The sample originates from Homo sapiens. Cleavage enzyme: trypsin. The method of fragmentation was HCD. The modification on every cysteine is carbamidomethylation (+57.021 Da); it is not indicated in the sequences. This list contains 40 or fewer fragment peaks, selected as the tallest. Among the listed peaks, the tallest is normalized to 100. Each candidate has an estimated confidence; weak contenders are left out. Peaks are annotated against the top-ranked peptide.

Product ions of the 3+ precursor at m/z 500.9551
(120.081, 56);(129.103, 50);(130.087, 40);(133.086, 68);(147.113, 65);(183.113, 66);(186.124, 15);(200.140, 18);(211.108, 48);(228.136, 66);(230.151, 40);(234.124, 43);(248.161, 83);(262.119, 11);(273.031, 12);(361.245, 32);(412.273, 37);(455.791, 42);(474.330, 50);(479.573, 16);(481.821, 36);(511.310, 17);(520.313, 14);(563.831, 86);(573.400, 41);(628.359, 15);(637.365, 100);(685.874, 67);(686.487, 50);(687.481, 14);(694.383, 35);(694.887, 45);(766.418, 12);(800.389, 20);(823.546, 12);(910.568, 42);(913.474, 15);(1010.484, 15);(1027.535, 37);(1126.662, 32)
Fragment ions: {"147.11": "y1 +K", "248.16": "y2 +T", "361.25": "y3 +I", "474.33": "y4 +I", "573.40": "y5 +V", "686.49": "y6 +L", "823.55": "y7 +H", "412.27": "y7++", "910.57": "y8 +S", "455.79": "y8++", "520.31": "y9++ +E", "1126.66": "y10 +S", "563.83": "y10++", "637.37": "y11++ +F", "694.38": "y12++ +N", "228.14": "b2 +LN", "1027.54": "b9", "129.10": "y1-H2O", "130.09": "y1-NH3", "230.15": "y2-H2O", "511.31": "y9-H2O++", "628.36": "y11-H2O++", "685.87": "y12-NH3++", "211.11": "b2-NH3", "200.14": "a2", "234.12": "internal NF-CO", "262.12": "internal NF", "120.08": "F immonium", "694.89": "y12++ 13C"}
Leading candidate: LNFSESHLVIITK (99%)
PTMs: none
Molecular formula: C69H113N17O20
Calculated monoisotopic mass: 1499.8348 Da
Mass error: +5.8 ppm
Matched intensity: 82%
Bonds covered: 12 of 12
Protein: Polypeptide N-acetylgalactosaminyltransferase 5 (GALNT5, Q7Z7M9)
Neutral mass: 1499.843 Da
Order not shown by the fragments: none